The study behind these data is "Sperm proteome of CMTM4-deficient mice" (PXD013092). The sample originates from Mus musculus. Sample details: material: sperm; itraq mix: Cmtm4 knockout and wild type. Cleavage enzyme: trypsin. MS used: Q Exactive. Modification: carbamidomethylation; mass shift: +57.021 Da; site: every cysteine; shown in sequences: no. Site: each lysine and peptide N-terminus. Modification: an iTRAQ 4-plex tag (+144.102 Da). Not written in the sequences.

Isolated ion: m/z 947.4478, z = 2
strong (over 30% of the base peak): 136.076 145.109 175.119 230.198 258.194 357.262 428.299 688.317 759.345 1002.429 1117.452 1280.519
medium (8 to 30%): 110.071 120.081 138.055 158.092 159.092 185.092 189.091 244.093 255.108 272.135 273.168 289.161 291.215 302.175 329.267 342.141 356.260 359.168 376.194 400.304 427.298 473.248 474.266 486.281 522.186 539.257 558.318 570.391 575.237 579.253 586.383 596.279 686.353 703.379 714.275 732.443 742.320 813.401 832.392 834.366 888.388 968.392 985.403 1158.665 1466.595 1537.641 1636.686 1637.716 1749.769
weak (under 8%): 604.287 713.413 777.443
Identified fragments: 428.299 = b3, 258.194 = b1, 145.109 = tag ion, 1002.429 = y8, 357.262 = b2, 175.119 = y1, 230.198 = a1, 136.076 = Imm-Y, 759.345 = y6, 1280.519 = y10, 1117.452 = y9, 1537.641 = y12, 1466.595 = y11, 985.403 = y8-NH3, 596.279 = y5, 272.135 = y2-NH3, 159.092 = Imm-W, 158.092 = y1-NH3, 329.267 = a2, 522.186 = internal-YDNE, 359.168 = y3-NH3, 400.304 = a3, 579.253 = y5-NH3, 376.194 = y3, 742.320 = y6-NH3, 539.257 = y4, 888.388 = y7, 244.093 = internal-NE, 289.161 = y2, 777.443 = b5
Best hit: LVAWYDNEYGYSNR
Conf.: confident
Molecular formula: C84[13C]3H120N21[15N]O26
Calculated monoisotopic mass: 1892.8815 Da
Error: -0.2 ppm
Matched intensity: 70%
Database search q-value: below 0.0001